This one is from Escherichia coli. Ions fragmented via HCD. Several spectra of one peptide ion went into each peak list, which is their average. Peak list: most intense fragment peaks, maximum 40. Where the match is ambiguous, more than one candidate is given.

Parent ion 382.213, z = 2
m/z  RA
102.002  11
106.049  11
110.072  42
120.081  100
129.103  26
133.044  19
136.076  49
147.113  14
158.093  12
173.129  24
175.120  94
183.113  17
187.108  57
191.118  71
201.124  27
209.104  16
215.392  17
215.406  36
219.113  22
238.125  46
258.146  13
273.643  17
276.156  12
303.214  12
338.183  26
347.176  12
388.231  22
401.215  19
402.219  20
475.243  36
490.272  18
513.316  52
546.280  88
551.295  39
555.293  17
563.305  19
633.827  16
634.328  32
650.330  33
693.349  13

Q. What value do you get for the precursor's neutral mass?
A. Result 762.411 Da; calc: (m/z − 1.00728) × 2.

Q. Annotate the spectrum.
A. 129.10 is y_1-H2O, 147.11 is y_1, 173.13 is a_2, 183.11 is b_2-H2O, 201.12 is b_2, 258.15 is y_2-H2O, 273.64 is y_5-NH3++, 276.16 is y_2, 546.28 is y_5-NH3, 563.31 is y_5

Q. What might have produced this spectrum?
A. LSSSLEK (near certain)

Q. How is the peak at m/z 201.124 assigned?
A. m/z 201.124 is labelled b_2, which refers to the first 2 residues (LS), charge 1+.

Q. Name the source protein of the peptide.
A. Regulatory ATPase RavA (ravA, P31473), residues 14 to 20.

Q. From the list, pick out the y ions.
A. y1, y2 and y5.

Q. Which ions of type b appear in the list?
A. b2.